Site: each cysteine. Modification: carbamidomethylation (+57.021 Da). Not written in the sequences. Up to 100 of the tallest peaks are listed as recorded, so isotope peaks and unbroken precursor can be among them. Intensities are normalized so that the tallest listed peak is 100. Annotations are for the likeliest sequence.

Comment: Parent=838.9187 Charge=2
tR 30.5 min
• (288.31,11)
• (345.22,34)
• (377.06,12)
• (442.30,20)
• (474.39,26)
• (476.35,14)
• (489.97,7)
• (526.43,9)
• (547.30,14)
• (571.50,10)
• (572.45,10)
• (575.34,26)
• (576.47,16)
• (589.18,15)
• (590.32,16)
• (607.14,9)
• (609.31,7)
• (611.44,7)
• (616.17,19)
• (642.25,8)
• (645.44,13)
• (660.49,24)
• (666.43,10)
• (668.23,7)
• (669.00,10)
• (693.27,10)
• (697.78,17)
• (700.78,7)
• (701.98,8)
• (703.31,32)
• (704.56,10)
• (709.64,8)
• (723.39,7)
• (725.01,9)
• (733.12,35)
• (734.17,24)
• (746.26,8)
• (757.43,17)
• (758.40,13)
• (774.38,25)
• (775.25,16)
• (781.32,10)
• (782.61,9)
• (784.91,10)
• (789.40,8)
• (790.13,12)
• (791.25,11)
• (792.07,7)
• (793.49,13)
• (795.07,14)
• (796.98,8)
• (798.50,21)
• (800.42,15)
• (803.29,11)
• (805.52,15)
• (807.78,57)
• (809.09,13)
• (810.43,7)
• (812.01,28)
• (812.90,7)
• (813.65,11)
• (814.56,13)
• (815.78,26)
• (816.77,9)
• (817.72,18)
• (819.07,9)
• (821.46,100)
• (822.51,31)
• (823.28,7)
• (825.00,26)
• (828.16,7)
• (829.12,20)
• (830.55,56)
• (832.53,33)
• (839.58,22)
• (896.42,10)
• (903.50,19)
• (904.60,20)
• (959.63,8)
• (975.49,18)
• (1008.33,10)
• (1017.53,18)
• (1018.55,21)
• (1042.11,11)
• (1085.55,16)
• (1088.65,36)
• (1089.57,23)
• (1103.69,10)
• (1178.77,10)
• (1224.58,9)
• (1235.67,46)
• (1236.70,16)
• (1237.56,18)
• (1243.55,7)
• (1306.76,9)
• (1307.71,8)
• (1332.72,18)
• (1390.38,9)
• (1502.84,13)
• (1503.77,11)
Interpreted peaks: 288.31 = y2 +LR, 345.22 = y3 +G, 474.39 = y4 +E, 575.34 = y5 +T, 703.31 = y6 +Q, 832.53 = y7 +E, 903.50 = y8 +A, 1017.53 = y9 +N, 1088.65 = y10 +A, 1235.67 = y11 +M[Oxidation], 1306.76 = y12 +A, 733.12 = y14(2+) +AS, 789.40 = y15(2+) +I, 442.30 = b5, 589.18 = b6 +M[Oxidation], 660.49 = b7 +A, 774.38 = b8 +N, 1332.72 = b13, 1502.84 = b15 +GL, 814.56 = y7-18, 609.31 = y11-18(2+), 642.25 = b7-18, 757.43 = b8-17, 1085.55 = b11-17, 775.25 = b8+i, 1089.57 = y10+i, 1236.70 = y11+i, 1307.71 = y12+i, 1503.77 = b15+i
Peptide candidates:
  VIASAM[Oxidation]ANAEQTEGLR (firm)
Modified residues: oxidation on M6
Theoretical neutral mass: 1675.8199 Da
Precursor mass error: +1.7 ppm
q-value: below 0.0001
Species: Cutibacterium granulosum

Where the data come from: The sample derives from Cutibacterium granulosum DSM 20700. Digestion of the proteins employed trypsin. Acquired on Orbitrap Fusion Lumos with CID. Low-resolution MS/MS; allow 0.5 m/z on fragment masses.